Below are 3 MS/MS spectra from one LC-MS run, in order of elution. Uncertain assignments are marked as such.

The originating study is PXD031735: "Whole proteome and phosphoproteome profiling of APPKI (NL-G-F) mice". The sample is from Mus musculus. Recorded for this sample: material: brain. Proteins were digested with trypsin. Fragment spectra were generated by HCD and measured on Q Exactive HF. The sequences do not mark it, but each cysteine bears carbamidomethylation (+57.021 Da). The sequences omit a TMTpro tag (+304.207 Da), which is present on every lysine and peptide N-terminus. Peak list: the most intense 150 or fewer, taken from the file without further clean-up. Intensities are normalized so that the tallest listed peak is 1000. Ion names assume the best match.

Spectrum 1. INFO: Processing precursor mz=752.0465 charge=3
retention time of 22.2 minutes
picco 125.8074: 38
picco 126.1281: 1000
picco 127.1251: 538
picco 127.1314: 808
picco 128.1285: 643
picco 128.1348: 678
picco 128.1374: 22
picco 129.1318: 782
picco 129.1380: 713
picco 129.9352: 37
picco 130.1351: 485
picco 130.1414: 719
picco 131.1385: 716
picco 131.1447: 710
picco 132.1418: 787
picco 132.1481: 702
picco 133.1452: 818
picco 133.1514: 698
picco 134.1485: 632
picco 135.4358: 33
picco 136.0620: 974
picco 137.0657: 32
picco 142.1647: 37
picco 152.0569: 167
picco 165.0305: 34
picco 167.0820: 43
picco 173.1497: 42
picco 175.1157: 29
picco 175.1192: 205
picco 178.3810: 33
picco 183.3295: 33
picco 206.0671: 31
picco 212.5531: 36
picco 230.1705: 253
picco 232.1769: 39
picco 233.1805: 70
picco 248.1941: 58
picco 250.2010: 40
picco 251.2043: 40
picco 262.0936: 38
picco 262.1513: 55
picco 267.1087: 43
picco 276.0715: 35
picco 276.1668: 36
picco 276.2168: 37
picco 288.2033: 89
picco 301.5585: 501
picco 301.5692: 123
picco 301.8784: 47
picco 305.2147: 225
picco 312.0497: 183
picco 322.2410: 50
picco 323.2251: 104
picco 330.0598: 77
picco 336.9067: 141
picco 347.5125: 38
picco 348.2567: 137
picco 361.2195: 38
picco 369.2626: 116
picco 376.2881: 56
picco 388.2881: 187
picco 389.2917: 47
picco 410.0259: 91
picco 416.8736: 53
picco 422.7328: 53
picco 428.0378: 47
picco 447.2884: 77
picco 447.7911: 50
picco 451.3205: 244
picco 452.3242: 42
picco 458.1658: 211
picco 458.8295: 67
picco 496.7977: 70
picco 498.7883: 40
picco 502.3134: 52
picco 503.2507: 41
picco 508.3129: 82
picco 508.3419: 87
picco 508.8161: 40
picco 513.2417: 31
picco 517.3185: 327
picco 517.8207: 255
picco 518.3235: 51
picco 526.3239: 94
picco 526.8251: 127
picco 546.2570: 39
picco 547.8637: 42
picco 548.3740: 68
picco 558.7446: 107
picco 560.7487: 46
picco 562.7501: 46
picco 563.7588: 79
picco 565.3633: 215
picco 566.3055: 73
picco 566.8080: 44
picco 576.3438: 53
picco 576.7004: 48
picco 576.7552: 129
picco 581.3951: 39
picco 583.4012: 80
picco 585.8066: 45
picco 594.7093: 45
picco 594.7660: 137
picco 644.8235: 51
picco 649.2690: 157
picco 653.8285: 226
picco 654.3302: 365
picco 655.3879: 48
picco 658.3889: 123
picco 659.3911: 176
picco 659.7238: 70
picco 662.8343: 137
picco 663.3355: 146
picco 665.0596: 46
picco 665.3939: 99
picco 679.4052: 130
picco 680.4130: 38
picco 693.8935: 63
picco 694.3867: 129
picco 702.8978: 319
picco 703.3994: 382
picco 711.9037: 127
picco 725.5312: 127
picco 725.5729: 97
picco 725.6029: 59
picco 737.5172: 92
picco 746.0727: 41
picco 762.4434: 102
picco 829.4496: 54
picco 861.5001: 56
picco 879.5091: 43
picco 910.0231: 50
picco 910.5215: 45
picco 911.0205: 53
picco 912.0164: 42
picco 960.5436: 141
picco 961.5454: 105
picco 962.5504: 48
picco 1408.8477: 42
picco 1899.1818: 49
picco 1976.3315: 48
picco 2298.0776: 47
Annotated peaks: 451.32 y1 +K | 508.34 y2 +G | 565.36 y3 +G | 679.41 y4 +N | 737.52 b1 +K | 369.26 b1^2+ | 762.44 y5-CH4SO | 960.54 y7-CH4SO | 594.77 y8-NH3^2+ | 447.29 b3-H3PO4^2+ | 566.31 b5-H3PO4^2+ | 305.21 intact tag | 126.13 reporter | 127.13 reporter | 127.13 reporter | 128.13 reporter | 128.13 reporter | 128.14 reporter | 129.13 reporter | 129.14 reporter | 130.14 reporter | 130.14 reporter | 131.14 reporter | 131.14 reporter | 132.14 reporter | 132.15 reporter | 133.15 reporter | 133.15 reporter | 134.15 reporter | 447.79 b3-H3PO4^2+ 13C | 452.32 y1 13C | 566.81 b5-H3PO4^2+ 13C | 680.41 y4 13C | 961.55 y7-CH4SO 13C | 962.55 y7-CH4SO 13C2
Proposed peptide: KSS[Phospho]GT[Phospho]PTM[Oxidation]NGGK isolated at M+1
Match probability: 0.45
Other possibilities: KS[Phospho]SGT[Phospho]PTM[Oxidation]NGGK isolated at M+1 (confidence 0.15); KSS[Phospho]GTPT[Phospho]M[Oxidation]NGGK isolated at M+1 (confidence 0.05)
The peaks do not settle the modification site.

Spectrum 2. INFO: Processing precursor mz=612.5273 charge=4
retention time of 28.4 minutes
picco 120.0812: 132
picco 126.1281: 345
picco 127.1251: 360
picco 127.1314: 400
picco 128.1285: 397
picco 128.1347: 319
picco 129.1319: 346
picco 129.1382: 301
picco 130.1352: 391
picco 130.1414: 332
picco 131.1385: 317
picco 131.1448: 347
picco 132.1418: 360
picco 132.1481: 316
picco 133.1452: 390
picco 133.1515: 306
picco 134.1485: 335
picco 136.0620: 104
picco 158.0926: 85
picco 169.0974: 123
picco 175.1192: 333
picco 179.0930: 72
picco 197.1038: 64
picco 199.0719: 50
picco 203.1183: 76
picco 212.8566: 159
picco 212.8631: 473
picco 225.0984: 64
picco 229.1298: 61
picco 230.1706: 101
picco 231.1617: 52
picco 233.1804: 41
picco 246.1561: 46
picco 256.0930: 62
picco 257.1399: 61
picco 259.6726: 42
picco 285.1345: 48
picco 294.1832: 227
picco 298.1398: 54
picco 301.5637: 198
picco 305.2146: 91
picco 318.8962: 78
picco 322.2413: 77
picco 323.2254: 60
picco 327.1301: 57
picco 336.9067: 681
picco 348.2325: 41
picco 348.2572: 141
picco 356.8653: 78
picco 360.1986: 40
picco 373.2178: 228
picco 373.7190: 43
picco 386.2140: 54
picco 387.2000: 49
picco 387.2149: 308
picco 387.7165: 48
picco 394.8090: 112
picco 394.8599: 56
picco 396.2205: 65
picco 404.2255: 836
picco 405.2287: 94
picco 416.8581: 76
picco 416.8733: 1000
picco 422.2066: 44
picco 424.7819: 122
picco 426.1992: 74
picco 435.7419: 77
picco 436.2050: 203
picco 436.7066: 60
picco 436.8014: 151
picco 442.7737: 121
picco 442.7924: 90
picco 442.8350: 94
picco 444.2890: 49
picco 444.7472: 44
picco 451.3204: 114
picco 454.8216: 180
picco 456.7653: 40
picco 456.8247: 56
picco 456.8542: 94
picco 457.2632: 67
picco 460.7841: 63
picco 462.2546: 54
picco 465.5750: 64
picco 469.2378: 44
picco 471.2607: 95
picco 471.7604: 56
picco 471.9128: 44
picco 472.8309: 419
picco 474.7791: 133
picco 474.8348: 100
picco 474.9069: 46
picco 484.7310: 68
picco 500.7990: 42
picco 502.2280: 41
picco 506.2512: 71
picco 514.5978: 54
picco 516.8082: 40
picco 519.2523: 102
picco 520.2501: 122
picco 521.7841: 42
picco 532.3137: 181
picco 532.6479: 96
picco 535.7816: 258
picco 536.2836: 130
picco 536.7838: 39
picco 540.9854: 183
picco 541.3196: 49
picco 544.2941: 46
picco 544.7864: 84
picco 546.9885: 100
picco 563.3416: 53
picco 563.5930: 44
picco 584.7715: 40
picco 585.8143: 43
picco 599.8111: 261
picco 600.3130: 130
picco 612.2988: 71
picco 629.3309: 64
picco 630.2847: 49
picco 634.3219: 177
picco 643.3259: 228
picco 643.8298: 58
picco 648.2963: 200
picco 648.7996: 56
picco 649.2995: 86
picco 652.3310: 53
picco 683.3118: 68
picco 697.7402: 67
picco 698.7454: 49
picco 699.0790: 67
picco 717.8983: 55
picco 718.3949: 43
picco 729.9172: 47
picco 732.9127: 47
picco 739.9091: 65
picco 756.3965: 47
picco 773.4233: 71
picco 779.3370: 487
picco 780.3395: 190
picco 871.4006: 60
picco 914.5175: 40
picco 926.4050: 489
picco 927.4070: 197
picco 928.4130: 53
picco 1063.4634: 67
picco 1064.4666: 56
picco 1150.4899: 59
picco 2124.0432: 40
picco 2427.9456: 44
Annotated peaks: 175.12 y1 +R | 246.16 y2 +A | 404.23 y4 +GT | 519.25 y5 +D | 648.30 y6 +E | 779.34 y7 +M | 926.41 y8 +F | 1063.46 y9 +H | 1150.49 y10 +S | 231.16 b1^2+ +R | 259.67 b2^2+ +G | 871.40 b5 +S[Phospho]GE | 436.21 b5^2+ | 484.73 b6^2+ +P | 520.25 b7^2+ +A | 584.77 b8^2+ +E | 158.09 y1-NH3 | 229.13 y2-NH3 | 386.21 y4-H2O | 387.20 y4-NH3 | 502.23 y5-NH3 | 630.28 y6-H2O | 294.18 b3-H3PO4^2+ | 773.42 b5-H3PO4 | 387.21 b5-H3PO4^2+ | 435.74 b6-H3PO4^2+ | 471.26 b7-H3PO4^2+ | 535.78 b8-H3PO4^2+ | 599.81 b9-H3PO4^2+ | 643.33 b10-H3PO4^2+ | 683.31 b10-H2O^2+ | 298.14 int EPA | 426.20 int PAEQ | 120.08 immonium F | 305.21 intact tag | 126.13 reporter | 127.13 reporter | 127.13 reporter | 128.13 reporter | 128.13 reporter | 129.13 reporter | 129.14 reporter | 130.14 reporter | 130.14 reporter | 131.14 reporter | 131.14 reporter | 132.14 reporter | 132.15 reporter | 133.15 reporter | 133.15 reporter | 134.15 reporter | 387.72 b5-H3PO4^2+ 13C | 405.23 y4 13C | 436.71 b5^2+ 13C | 471.76 b7-H3PO4^2+ 13C | 536.28 b8-H3PO4^2+ 13C | 536.78 b8-H3PO4^2+ 13C2 | 600.31 b9-H3PO4^2+ 13C | 643.83 b10-H3PO4^2+ 13C | 649.30 y6 13C | 780.34 y7 13C | 927.41 y8 13C | 928.41 y8 13C2 | 1064.47 y9 13C
Proposed peptide: RGS[Phospho]GEPAEQSHFMEDGTAR isolated at M+1
Match probability: 0.99
Other possibilities: none

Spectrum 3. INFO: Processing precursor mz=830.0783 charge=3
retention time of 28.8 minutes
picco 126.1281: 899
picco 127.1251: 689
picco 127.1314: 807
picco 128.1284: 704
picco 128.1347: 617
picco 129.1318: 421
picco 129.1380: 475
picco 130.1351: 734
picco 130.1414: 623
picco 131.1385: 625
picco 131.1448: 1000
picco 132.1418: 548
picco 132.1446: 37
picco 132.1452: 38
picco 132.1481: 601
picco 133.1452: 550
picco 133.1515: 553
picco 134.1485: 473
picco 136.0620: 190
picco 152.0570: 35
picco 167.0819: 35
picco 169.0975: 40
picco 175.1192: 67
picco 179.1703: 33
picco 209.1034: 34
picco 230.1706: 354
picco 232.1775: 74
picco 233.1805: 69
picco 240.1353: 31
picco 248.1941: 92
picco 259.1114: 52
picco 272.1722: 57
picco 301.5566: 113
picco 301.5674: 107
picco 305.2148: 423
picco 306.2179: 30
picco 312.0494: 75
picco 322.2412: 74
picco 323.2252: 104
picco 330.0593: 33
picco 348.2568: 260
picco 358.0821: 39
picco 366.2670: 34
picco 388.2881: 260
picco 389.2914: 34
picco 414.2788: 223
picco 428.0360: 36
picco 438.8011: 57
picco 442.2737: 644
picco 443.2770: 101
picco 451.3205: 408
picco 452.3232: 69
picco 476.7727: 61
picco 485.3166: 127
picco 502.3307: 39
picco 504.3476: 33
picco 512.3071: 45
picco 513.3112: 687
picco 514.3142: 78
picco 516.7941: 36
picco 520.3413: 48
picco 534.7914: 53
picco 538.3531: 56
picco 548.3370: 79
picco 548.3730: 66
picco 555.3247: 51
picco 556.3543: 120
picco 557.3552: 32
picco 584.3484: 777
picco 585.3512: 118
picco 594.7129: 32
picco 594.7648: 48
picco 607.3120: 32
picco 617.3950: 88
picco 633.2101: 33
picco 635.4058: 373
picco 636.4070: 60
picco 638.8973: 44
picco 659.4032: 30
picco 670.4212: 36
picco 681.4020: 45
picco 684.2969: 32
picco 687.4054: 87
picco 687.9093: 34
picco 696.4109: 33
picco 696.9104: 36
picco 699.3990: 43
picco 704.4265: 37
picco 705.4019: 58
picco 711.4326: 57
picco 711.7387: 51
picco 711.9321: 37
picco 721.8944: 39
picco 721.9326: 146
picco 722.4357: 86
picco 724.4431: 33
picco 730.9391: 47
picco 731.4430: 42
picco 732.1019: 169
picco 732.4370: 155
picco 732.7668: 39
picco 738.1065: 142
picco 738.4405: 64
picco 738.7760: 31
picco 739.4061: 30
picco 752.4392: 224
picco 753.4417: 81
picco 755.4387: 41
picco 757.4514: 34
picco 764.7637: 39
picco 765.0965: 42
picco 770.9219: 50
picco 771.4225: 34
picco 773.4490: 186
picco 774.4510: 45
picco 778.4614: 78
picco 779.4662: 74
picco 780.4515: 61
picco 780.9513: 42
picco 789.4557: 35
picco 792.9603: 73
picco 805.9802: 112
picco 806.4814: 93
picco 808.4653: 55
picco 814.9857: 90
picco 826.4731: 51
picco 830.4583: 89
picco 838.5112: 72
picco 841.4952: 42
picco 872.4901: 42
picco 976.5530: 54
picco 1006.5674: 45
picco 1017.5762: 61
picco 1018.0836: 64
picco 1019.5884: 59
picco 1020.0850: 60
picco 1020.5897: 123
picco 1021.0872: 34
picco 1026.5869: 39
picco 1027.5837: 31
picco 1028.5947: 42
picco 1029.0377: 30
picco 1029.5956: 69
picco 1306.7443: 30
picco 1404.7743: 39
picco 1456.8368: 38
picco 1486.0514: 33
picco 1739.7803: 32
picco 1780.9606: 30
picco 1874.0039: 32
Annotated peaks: 451.32 y1 +K | 538.35 y2 +S | 635.41 y3 +P | 442.27 b1 +H | 513.31 b2 +A | 584.35 b3 +A | 681.40 b4 +P | 752.44 b5 +A | 520.34 y2-H2O | 617.40 y3-H2O | 704.43 y4-H3PO4 | 711.43 b9-H3PO4^2+ | 414.28 a1 | 485.32 a2 | 556.35 a3 | 724.44 a5 | 240.14 int AAP | 305.21 intact tag | 126.13 reporter | 127.13 reporter | 127.13 reporter | 128.13 reporter | 128.13 reporter | 129.13 reporter | 129.14 reporter | 130.14 reporter | 130.14 reporter | 131.14 reporter | 131.14 reporter | 132.14 reporter | 132.14 reporter | 132.15 reporter | 132.15 reporter | 133.15 reporter | 133.15 reporter | 134.15 reporter | 306.22 intact tag 13C | 443.28 b1 13C | 452.32 y1 13C | 514.31 b2 13C | 557.36 a3 13C | 585.35 b3 13C | 636.41 y3 13C | 711.93 b9-H3PO4^2+ 13C | 753.44 b5 13C
Proposed peptide: HAAPAPS[Phospho]AKS[Phospho]S[Phospho]PSK
Match probability: 0.95
Other possibilities: none
Mass error: -0.7 ppm